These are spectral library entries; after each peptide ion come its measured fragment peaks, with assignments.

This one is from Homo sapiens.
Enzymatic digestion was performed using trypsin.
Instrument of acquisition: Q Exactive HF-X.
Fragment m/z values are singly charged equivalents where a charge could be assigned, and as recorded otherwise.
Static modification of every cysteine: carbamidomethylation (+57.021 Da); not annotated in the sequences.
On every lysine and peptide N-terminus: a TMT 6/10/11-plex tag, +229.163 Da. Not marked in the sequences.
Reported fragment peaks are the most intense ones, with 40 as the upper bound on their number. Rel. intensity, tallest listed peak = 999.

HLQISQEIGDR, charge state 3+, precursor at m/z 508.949
[101.071:223] [Imm-Q]
[110.072:404] [Imm-H]
[111.279:50]
[112.087:102] [Imm-R-NH3]
[120.081:99]
[121.682:50]
[144.306:48]
[158.093:152] [y1-NH3]
[173.149:75]
[175.119:553] [y1]
[214.971:260]
[214.980:379]
[230.171:999] [whole tag]
[249.174:333]
[290.692:67]
[299.810:49]
[304.690:231] [b3 2+]
[305.162:98]
[339.235:57] [a1]
[347.168:156] [y3]
[367.230:675] [b1]
[376.276:97]
[390.598:55]
[456.638:90]
[460.253:226] [y4]
[480.314:350] [b2]
[537.289:60]
[553.273:131]
[572.146:72]
[589.295:73] [y5]
[604.551:54]
[608.372:163] [b3]
[690.334:56]
[700.329:60] [y6-NH3]
[702.407:65]
[723.389:107]
[804.387:160] [y7]
[859.558:83]
[1070.153:55]
[1533.732:79]
Confidence: high

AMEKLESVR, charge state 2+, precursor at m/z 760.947
[110.072:20]
[136.076:20]
[155.126:23]
[156.124:26]
[158.093:20] [y1-NH3]
[158.137:19]
[173.150:22]
[175.120:196] [y1]
[214.323:19]
[229.119:27]
[230.171:183] [whole tag]
[273.213:30] [a1]
[290.147:37]
[301.208:48] [b1]
[361.220:71] [y3]
[376.277:22]
[432.249:18] [b2]
[561.292:25] [b3]
[646.362:48]
[682.896:29]
[751.944:20] [p-H2O 2+]
[918.550:24] [b4]
[960.608:45] [y6]
[1003.553:17]
[1031.635:32] [b5]
[1132.683:17] [a6]
[1160.678:75] [b6]
[1191.658:16]
[1220.691:46] [y8]
[1247.711:57] [b7]
[1291.729:32]
[1318.784:23] [a8]
[1345.740:46]
[1346.784:21] [b8]
[1348.747:76]
[1362.762:157]
[1365.772:338]
[1460.860:66]
[1503.866:150]
[1520.892:999] [p]
Confidence: high

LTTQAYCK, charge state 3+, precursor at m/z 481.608
[101.071:108] [Imm-Q]
[102.055:46]
[110.072:413]
[119.049:52]
[120.081:276]
[133.043:62] [Imm-C(cam)]
[136.076:848] [Imm-Y]
[173.150:58]
[175.119:155]
[188.160:56]
[230.171:999] [whole tag]
[248.182:119]
[273.213:47]
[301.208:78]
[315.260:119] [a1]
[343.255:230] [b1]
[376.277:501] [y1]
[400.277:52]
[426.292:69] [b2-H2O]
[444.303:194] [b2]
[450.298:62]
[471.310:56]
[483.313:53]
[501.324:75]
[509.331:175]
[517.355:52] [a3]
[527.341:226] [b3-H2O]
[536.308:650] [y2]
[545.351:195] [b3]
[562.378:151]
[600.357:91]
[628.384:77]
[645.416:97] [a4]
[673.410:334] [b4]
[699.373:63] [y3]
[699.426:64]
[700.374:77]
[744.445:61] [b5]
[745.450:65]
[1576.994:50]
Confidence: high

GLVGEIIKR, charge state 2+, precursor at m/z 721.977
[102.055:15] [Imm-E]
[110.071:14]
[155.126:15]
[156.124:14]
[158.136:13]
[173.150:19]
[175.119:98] [y1]
[186.153:14]
[188.160:16]
[230.171:219] [whole tag]
[287.193:59] [b1]
[359.214:32]
[372.282:46] [a2]
[376.277:25]
[400.277:76] [b2]
[458.282:16]
[471.348:23] [a3]
[685.410:39] [b5]
[758.547:31] [y4]
[773.438:33]
[798.495:29] [b6]
[911.579:16] [b7]
[944.612:40] [y6]
[997.683:38]
[1043.681:35] [y7]
[1113.717:13]
[1156.766:15] [y8]
[1213.787:27]
[1249.723:31]
[1267.795:27]
[1268.842:27] [b8]
[1270.805:53]
[1277.719:17]
[1284.820:111]
[1286.847:81]
[1287.830:201]
[1382.917:75]
[1400.929:15]
[1425.924:169]
[1442.950:999] [p]
Confidence: high

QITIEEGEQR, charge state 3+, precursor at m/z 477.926
[101.071:67] [Imm-Q]
[102.055:291] [Imm-E]
[110.072:175]
[120.081:58]
[133.043:90]
[136.076:91]
[158.093:78] [y1-NH3]
[159.092:86]
[175.120:348] [y1]
[187.072:113] [EG internal]
[222.163:100]
[230.171:516] [whole tag]
[241.083:104]
[268.141:57]
[269.125:75]
[286.152:156] [y2-NH3]
[298.104:54]
[303.178:365] [y2]
[330.235:164] [a1]
[358.230:999] [b1]
[376.277:203]
[429.267:70]
[443.319:106] [a2]
[471.314:511] [b2]
[473.330:183]
[489.243:384] [y4]
[498.289:57]
[528.336:121]
[554.352:495] [b3-H2O]
[555.336:54] [b3-NH3]
[572.362:747] [b3]
[589.298:173]
[600.276:57] [y5-H2O]
[618.286:256] [y5]
[685.447:91] [b4]
[729.319:112] [y6-H2O]
[747.329:287] [y6]
[860.414:77] [y7]
[1274.848:113]
[1431.970:269]
Confidence: high